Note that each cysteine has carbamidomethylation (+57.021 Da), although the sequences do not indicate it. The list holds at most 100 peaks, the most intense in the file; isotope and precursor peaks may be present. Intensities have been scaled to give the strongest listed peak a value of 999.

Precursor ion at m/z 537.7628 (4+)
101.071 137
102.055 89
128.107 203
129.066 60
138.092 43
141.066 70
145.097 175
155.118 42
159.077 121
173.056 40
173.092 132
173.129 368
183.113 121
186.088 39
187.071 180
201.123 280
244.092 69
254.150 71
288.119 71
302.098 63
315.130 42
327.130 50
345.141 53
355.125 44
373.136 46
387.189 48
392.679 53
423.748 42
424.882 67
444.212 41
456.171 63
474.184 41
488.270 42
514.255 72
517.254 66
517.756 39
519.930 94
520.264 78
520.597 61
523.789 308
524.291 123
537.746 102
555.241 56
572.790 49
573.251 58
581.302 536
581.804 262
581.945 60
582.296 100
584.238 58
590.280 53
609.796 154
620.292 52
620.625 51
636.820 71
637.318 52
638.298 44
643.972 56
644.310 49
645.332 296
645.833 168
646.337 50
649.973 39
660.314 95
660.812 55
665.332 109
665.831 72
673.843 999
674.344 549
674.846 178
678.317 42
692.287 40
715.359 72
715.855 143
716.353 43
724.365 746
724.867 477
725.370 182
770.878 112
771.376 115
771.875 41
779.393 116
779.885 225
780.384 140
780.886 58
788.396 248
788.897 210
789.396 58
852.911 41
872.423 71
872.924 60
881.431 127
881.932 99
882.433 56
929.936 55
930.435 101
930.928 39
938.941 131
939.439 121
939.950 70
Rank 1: VTADGEQTGQDAERTNTRAK (0.99)
Mods: none; Elemental formula: C84H142N30O36; Monoisotopic mass: 2147.0203 Da; Error: +0.8 ppm; Organism: Homo sapiens; Order not fixed by the main ion series: V1-T2, R14-K20
Peak annotations:
423.748: y7^2
488.270: y8^2 +E
523.789: y9^2 +A
581.302: y10^2 +D
645.332: y11^2 +Q
673.843: y12^2 +G
724.365: y13^2 +T
788.396: y14^2 +Q
852.911: y15^2 +E
881.431: y16^2 +G
938.941: y17^2 +D
649.973: y18^3 +A
201.123: b2 +VT
387.189: b4 +AD
444.212: b5 +G
573.251: b6 +E
572.790: y10-17^2
636.820: y11-17^2
665.332: y12-17^2
715.359: y13-18^2
715.855: y13-17^2
779.393: y14-18^2
779.885: y14-17^2
872.423: y16-18^2
929.936: y17-18^2
930.435: y17-17^2
183.113: b2-18
254.150: b3-18
555.241: b6-18
173.129: a2
141.066: int. TG-18
145.097: int. TA-28
159.077: int. TG
173.056: int. DG
173.092: int. TA
186.088: int. GQ
187.071: int. AD
244.092: int. QD
288.119: int. TAD
302.098: int. DGE
315.130: int. GEQ
345.141: int. TADG
373.136: int. ADGE
101.071: imm Q
102.055: imm E
524.291: y9^2 isotope
581.804: y10^2 isotope
637.318: y11-17^2 isotope
645.833: y11^2 isotope
646.337: y11^2 2nd isotope
665.831: y12-17^2 isotope
674.344: y12^2 isotope
674.846: y12^2 2nd isotope
716.353: y13-17^2 isotope
724.867: y13^2 isotope
725.370: y13^2 2nd isotope
780.384: y14-17^2 isotope
780.886: y14-17^2 2nd isotope
788.897: y14^2 isotope
789.396: y14^2 2nd isotope
872.924: y16-18^2 isotope
881.932: y16^2 isotope
882.433: y16^2 2nd isotope
939.439: y17^2 isotope

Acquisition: The sample comes from Homo sapiens. Sample conditions: material: brain; extract: sarkosyl-insoluble fraction; method: label-free LC-MS/MS, Q Exactive Plus. Enzymatic digestion was performed using trypsin. Peptides were fragmented with HCD.